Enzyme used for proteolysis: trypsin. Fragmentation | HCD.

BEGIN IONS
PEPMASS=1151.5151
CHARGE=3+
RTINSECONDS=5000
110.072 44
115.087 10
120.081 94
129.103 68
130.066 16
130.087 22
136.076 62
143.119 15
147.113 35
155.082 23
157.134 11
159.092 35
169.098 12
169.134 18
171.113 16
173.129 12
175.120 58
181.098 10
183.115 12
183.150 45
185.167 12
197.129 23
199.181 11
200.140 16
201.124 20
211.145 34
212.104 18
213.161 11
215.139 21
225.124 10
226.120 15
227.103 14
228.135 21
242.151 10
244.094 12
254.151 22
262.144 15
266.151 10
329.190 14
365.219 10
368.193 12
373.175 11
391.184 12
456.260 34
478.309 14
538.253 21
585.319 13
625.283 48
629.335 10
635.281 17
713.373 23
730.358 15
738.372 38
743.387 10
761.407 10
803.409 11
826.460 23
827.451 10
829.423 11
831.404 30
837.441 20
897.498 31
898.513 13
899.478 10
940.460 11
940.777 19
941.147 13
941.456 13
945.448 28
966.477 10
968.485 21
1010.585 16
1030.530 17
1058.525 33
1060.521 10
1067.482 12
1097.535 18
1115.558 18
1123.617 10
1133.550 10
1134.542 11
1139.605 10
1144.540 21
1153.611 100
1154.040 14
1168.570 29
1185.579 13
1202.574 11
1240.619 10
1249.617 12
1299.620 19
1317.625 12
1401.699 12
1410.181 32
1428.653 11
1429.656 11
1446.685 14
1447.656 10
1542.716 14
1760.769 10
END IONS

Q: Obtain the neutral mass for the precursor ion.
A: That works out to 3451.523 Da: (m/z − 1.00728) × 3.

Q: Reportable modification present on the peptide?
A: Yes. Reportable: oxidation on M14.

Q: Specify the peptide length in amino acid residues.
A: Length: 30 residues.

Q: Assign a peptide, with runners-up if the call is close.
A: SDFREPVNIGSDEM(+15.99)VSMNEMAEMVLSFEDK
Estimated confidence: 85%
Could also be: SDFREPVNIGSDEMVSM(+15.99)NEMAEMVLSFEDK (5%)

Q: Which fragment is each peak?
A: 147.113 -> y1 | 262.144 -> y2 | 391.184 -> y3 | 538.253 -> y4 | 625.283 -> y5 | 738.372 -> y6 | 837.441 -> y7 | 968.485 -> y8 | 1097.535 -> y9 | 1168.570 -> y10 | 1299.620 -> y11 | 1428.653 -> y12 | 1542.716 -> y13 | 1760.769 -> y15 | 635.281 -> b5 | 831.404 -> b7 | 945.448 -> b8 | 1058.525 -> b9 | 1115.558 -> b10 | 1202.574 -> b11 | 1317.625 -> b12 | 1446.685 -> b13 | 129.103 -> y1-H2O | 130.087 -> y1-NH3 | 373.175 -> y3-H2O | 1185.579 -> b11-NH3 | 1429.656 -> b13-NH3 | 803.409 -> a7 | 120.081 -> imm. F

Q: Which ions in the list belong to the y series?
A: y1, y2, y3, y4, y5, y6, y7, y8, y9, y10, y11, y12, y13 and y15.

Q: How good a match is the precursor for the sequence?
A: Theoretical m/z = 1151.5049, thus error = +8.9 ppm.

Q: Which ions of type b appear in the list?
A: b5, b7, b8, b9, b10, b11, b12 and b13.